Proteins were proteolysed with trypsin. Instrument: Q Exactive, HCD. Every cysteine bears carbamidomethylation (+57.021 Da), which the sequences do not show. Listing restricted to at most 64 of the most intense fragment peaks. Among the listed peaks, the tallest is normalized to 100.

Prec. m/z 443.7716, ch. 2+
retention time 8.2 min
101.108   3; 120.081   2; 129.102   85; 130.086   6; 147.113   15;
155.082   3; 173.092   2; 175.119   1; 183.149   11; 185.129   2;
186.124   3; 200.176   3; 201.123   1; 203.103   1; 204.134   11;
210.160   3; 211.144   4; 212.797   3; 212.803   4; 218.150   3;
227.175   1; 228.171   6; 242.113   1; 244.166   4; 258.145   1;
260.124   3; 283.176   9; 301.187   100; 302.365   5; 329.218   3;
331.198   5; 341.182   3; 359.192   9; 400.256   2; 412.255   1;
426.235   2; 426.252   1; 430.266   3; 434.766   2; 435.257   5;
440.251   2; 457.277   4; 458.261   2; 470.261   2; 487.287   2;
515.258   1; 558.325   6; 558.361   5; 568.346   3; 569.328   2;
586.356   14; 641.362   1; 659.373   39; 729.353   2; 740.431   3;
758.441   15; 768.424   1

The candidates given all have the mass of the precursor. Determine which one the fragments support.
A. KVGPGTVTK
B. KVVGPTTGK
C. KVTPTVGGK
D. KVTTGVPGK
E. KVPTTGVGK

Choice D (KVTTGVPGK). Count the b and y ions that match: 5 for A, 6 for B, 8 for C, 14 for D and 6 for E.

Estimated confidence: 99%
Peaks accounted for: 101.108 a1; 129.102 y1-H2O; 130.086 y1-NH3; 147.113 y1; 155.082 internal PG; 186.124 y2-H2O; 200.176 a2; 201.123 internal VT; 203.103 internal TT; 204.134 y2; 210.160 b2-H2O; 211.144 b2-NH3; 228.171 b2; 242.113 internal TTG-H2O; 258.145 internal TGV; 260.124 internal TTG; 283.176 y3-H2O; 301.187 y3; 329.218 b3; 359.192 internal VTTG; 400.256 y4; 412.255 b4-H2O; 430.266 b4; 434.766 parent-H2O^2+; 435.257 parent-NH3^2+; 440.251 y5-NH3; 457.277 y5; 470.261 b5-NH3; 487.287 b5; 558.325 y6; 558.361 a6; 568.346 b6-H2O; 569.328 b6-NH3; 586.356 b6; 641.362 y7-H2O; 659.373 y7; 740.431 b8; 758.441 y8